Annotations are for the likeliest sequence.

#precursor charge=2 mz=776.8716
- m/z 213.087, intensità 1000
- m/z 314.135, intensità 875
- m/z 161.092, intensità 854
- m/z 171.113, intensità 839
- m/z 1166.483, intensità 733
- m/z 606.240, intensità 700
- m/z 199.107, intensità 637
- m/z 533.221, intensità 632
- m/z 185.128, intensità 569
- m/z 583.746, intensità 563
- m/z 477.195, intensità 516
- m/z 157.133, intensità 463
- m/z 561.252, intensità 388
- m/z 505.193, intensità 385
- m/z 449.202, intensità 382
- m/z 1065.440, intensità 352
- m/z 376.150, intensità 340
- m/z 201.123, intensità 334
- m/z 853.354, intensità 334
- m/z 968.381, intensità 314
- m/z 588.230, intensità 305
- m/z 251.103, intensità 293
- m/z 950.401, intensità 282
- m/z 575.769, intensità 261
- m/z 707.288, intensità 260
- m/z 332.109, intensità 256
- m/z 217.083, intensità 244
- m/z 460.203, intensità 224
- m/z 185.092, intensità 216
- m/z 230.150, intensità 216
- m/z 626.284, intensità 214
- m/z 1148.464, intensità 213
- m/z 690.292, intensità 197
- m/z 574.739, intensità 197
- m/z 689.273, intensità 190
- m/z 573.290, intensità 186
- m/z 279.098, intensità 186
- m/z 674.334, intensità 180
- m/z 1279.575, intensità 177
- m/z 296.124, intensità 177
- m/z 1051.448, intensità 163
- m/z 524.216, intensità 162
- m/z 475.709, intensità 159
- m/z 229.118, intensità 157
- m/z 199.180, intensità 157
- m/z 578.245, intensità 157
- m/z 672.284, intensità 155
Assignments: 161.092 -> y2, 199.107 -> b2, 314.135 -> b3, 477.195 -> b4, 606.240 -> b5, 707.288 -> b6, 950.401 -> b8, 475.709 -> b8++, 1051.448 -> b9, 1166.483 -> b10, 583.746 -> b10++, 1279.575 -> b11, 296.124 -> b3-H2O, 588.230 -> b5-H2O, 689.273 -> b6-H2O, 1148.464 -> b10-H2O, 574.739 -> b10-H2O++, 171.113 -> a2, 449.202 -> a4, 578.245 -> a5, 157.133 -> internal LA-CO, 185.092 -> internal PD-CO, 185.128 -> internal LA, 201.123 -> internal DI-CO, 213.087 -> internal PD, 217.083 -> internal DT, 229.118 -> internal DI, 230.150 -> internal TK, 251.103 -> internal DY-CO, 279.098 -> internal DY, 332.109 -> internal DTD, 376.150 -> internal PDY, 460.203 -> internal KDTD, 505.193 -> internal PDYE
Candidates:
1) TPDYETKDTDILAA (98%)
PTMs: none
Formula: C67H105N15O27
Calculated monoisotopic mass: 1551.7304 Da
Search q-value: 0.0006
Stretches of unproven order: T1-P2, K7-D8

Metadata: Sample organism: Medicago x varia. Digestion enzyme: none used.